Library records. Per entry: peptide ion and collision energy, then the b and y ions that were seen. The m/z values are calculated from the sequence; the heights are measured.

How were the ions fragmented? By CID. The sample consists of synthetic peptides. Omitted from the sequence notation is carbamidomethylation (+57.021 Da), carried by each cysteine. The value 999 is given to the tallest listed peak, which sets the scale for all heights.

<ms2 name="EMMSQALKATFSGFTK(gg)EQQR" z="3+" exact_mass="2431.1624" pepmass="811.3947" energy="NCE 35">
<mz>261.0904 303.1775 392.1308 401.7119 431.2361 452.2358 460.2224 479.1629 495.7410 525.7700 546.2648 554.2807 560.2787 597.7968 607.2214 619.7990 663.3151 671.3309 678.2585 691.8258 721.8548 757.3734 765.3600 791.3427 802.4166 815.8839 821.4208 903.4643 913.4814 919.4376 936.9528 977.5107 990.4747 1001.4741 1021.0267 1050.5327 1065.5033 1086.5470 1091.5223 1107.5542 1129.5326 1152.0671 1194.5862 1238.5908 1325.6228 1341.6545 1382.6443 1442.7023 1513.7394 1529.7126 1630.7604</mz>
<abundance>60 50 30 50 170 190 130 50 70 150 40 150 390 250 80 70 130 220 80 120 140 320 200 310 999 20 90 509 310 110 220 210 120 150 290 130 100 410 130 210 90 90 140 60 40 50 10 30 30 20 40</abundance>
<label>"b2" "y2" "b3" "y5^2+" "y3" "y6^2+" "b8^2+" "b4" "b9^2+" "y7^2+" "b10^2+" "y8^2+" "y4" "y9^2+" "b5" "b11^2+" "b12^2+" "y10^2+" "b6" "b13^2+" "y11^2+" "y12^2+" "b14^2+" "b7" "y5" "b15^2+" "y13^2+" "y6" "y15^2+" "b8" "b16^2+" "y16^2+" "b9" "b17^2+" "y17^2+" "y7" "b18^2+" "y18^2+" "b10" "y8" "b19^2+" "y19^2+" "y9" "b11" "b12" "y10" "b13" "y11" "y12" "b14" "b15"</label>
</ms2>

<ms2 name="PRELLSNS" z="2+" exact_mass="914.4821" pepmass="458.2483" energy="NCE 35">
<mz>220.0928 254.1611 307.1248 348.7056 383.2037 405.7271 409.7220 420.2089 496.2878 609.3719 662.3356 696.4039 810.4468 818.4366</mz>
<abundance>133 80 240 67 120 999 40 306 226 613 53 320 107 13</abundance>
<label>"y2" "b2" "y3" "b6^2+" "b3" "b7^2+" "y7^2+" "y4" "b4" "b5" "y6" "b6" "b7" "y7"</label>
</ms2>

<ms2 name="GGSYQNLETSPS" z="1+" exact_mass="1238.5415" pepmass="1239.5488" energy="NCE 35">
<mz>493.2041 607.2471 633.3090 720.3311 747.3519 849.3737 875.4105 950.4214 1037.4534 1038.4739 1134.5062</mz>
<abundance>10 20 30 70 20 120 30 270 999 50 30</abundance>
<label>"b5" "b6" "y6" "b7" "y7" "b8" "y8" "b9" "b10" "y9" "b11"</label>
</ms2>